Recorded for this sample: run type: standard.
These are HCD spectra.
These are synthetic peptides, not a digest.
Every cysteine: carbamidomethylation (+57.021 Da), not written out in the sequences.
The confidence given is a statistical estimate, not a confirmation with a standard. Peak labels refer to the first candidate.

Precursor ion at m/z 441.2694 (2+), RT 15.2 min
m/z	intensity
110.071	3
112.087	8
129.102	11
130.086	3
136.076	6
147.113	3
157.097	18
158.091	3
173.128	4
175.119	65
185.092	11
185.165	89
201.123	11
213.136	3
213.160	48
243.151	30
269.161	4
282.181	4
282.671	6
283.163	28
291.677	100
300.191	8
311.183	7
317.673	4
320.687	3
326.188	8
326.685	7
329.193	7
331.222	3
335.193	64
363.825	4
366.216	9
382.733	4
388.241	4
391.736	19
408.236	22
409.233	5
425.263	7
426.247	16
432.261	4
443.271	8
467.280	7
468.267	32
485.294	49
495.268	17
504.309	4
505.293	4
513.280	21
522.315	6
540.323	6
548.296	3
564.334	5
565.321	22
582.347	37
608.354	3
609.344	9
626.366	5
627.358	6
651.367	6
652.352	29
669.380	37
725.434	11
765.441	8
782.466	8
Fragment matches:
ion	m/z
y1	175.12
y2	331.22
y3	388.24
y4	485.29
y4++	243.15
y5	582.35
y5++	291.68
y6	669.38
y6++	335.19
y7	782.47
y7++	391.74
b2	213.16
b3	300.19
y1-NH3	158.09
y4-H2O	467.28
y4-NH3	468.27
y5-NH3	565.32
y5-NH3++	283.16
y6-H2O	651.37
y6-NH3	652.35
y6-H2O++	326.19
y7-NH3	765.44
y7-H2O++	382.73
b3-H2O	282.18
a2	185.17
p-H2O++	432.26
SP-CO internal	157.10
LS-CO internal	173.13
SP internal	185.09
LS internal	201.12
PGR internal	311.18
PPGR internal	408.24
imm R-NH3	112.09
Sequences that fit: {"VLSPPGRR": "99%"}
PTMs: none
Molecular formula: C38H68N14O10
Calculated mass: 880.5243 Da
Matched intensity: 79%
Precursor neutral mass: 880.524 Da